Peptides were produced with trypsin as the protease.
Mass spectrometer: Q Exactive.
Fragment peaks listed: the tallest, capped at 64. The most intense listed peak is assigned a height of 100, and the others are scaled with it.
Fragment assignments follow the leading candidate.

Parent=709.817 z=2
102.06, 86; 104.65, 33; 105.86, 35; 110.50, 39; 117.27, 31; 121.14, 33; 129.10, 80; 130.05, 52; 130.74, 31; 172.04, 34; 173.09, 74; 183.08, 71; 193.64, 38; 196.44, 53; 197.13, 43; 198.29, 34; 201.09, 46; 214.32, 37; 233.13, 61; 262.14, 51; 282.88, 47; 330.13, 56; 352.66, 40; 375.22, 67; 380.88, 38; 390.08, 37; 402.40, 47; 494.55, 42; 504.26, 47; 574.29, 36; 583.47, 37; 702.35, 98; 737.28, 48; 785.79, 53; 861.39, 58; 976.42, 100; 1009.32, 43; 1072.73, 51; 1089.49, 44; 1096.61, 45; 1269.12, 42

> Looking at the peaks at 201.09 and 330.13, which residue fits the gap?
Delta = 129.04; match: glutamate (E) (residue mass 129.04).

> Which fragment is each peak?
262.14 y2 +DK | 375.22 y3 +L | 504.26 y4 +E | 861.39 y7 +NNE | 976.42 y8 +D | 1089.49 y9 +L | 201.09 b2 +EA | 330.13 b3 +E | 129.10 y1-H2O | 183.08 b2-H2O | 102.06 a1 | 173.09 a2

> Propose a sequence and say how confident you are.
EAELDNNEELDK
Reliability: firm, 99%

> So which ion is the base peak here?
The peak at m/z 976.42 is the ion y8, which here means the last 8 residues (DNNEELDK), charge 1+.

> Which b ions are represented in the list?
b2 and b3.